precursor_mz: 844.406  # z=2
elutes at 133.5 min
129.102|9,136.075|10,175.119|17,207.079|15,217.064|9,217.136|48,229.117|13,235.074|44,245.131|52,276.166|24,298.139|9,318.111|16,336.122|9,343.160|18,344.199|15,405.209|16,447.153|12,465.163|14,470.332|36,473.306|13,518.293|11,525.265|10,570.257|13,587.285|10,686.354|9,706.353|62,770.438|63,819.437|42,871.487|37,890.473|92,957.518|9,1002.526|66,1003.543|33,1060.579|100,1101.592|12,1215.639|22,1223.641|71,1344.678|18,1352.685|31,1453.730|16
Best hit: M[Oxidation]STEYGIALGMIETR (prob. 0.99)
Modified residues: oxidation on M1; Observed mass: 1686.797 Da; Order taken from the database: M1-S2, G6-I7, G10-M11
Marked peaks:
129.102|9 ?,136.075|10 imm. Y,175.119|17 y1,207.079|15 a2,217.064|9 b2-H2O,217.136|48 int. MI-CO,229.117|13 ?,235.074|44 b2,245.131|52 int. MI,276.166|24 y2,298.139|9 ?,318.111|16 b3-H2O,336.122|9 b3,343.160|18 ?,344.199|15 ?,405.209|16 y3,447.153|12 b4-H2O,465.163|14 b4,470.332|36 ?,473.306|13 ?,518.293|11 y4,525.265|10 ?,570.257|13 ?,587.285|10 ?,686.354|9 ?,706.353|62 y6,770.438|63 ?,819.437|42 y7,871.487|37 ?,890.473|92 y8,957.518|9 ?,1002.526|66 ?,1003.543|33 ?,1060.579|100 y10,1101.592|12 ?,1215.639|22 ?,1223.641|71 y11,1344.678|18 ?,1352.685|31 y12,1453.730|16 y13

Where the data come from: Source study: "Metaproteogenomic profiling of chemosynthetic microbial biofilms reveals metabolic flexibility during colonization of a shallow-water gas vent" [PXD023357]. Conditions of this sample: organism: microbial mat metagenome (Epsilon- and Gammaproteobacteria); material: filamentous microbial biofilm; setting: shallow-water marine gas vent, about 3 m depth; extract: total protein, Laemmli buffer and urea, in-gel trypsin digest; method: label-free nanoLC-MS/MS, C18, Q Exactive HF, data-dependent acquisition. The peptides result from digestion with trypsin.